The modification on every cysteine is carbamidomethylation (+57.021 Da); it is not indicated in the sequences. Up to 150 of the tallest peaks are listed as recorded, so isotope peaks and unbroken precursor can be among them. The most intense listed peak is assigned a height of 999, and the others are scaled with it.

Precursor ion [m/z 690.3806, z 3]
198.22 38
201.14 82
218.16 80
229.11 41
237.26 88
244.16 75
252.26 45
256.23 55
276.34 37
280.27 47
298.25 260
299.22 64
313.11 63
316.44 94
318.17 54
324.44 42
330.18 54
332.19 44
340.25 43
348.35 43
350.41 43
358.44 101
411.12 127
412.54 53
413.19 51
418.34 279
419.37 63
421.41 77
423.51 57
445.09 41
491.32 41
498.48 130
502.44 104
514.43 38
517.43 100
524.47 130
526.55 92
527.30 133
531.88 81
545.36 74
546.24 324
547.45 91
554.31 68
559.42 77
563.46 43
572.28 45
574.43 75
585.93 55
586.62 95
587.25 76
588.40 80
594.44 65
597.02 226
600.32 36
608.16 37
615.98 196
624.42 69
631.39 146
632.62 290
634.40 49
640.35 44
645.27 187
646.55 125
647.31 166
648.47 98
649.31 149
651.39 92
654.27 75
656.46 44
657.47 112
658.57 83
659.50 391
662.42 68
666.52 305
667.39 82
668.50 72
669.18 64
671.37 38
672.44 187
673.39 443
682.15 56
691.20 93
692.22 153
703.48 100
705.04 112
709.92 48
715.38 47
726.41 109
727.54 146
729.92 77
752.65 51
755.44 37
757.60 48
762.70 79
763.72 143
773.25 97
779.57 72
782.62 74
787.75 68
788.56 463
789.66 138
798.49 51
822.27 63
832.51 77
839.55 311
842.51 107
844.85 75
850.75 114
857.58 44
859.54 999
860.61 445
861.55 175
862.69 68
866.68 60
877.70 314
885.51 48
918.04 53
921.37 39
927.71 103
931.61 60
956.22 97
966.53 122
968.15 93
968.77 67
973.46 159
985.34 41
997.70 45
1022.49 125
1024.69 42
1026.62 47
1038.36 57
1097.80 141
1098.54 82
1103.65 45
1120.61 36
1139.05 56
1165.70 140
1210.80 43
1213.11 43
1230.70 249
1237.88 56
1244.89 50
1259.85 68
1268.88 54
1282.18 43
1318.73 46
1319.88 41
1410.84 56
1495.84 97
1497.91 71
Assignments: 218.16 is y2 | 418.34 is y4 | 546.24 is y5 | 659.50 is y6 | 788.56 is y7 | 859.54 is y8 | 645.27 is y12^2 | 877.70 is y17^2 | 526.55 is b5 | 1097.80 is b11 | 1210.80 is b12 | 1410.84 is b14 | 842.51 is y8-17 | 298.25 is b3-18 | 666.52 is b7-18 | 597.02 is b12-18^2 | 632.62 is b13-18^2 | 419.37 is y4+i | 667.39 is b7-18+i | 789.66 is y7+i | 860.61 is y8+i
Assignment: TTLPIGTPSQTLAEIQAEAK - confident
Formula: C90H153N23O32; Explained intensity: 33%; Bonds covered: 10 of 19; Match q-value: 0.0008; Observed mass: 2068.120 Da; Order not shown by the fragments: T1-L3, P4-I5, G6-P8, S9-T11, A17-E18, A19-K20

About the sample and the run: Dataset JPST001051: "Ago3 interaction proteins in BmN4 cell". The sample material stems from Bombyx mori. Sample details: strain: BmN4; material: cell lysate; extract: anti-Ago3 immunoprecipitate. The protein sample was treated with trypsin for digestion. Precursors were fragmented using CID; instrument: LTQ Orbitrap Velos. MS2 resolution: low (0.5 m/z tolerance).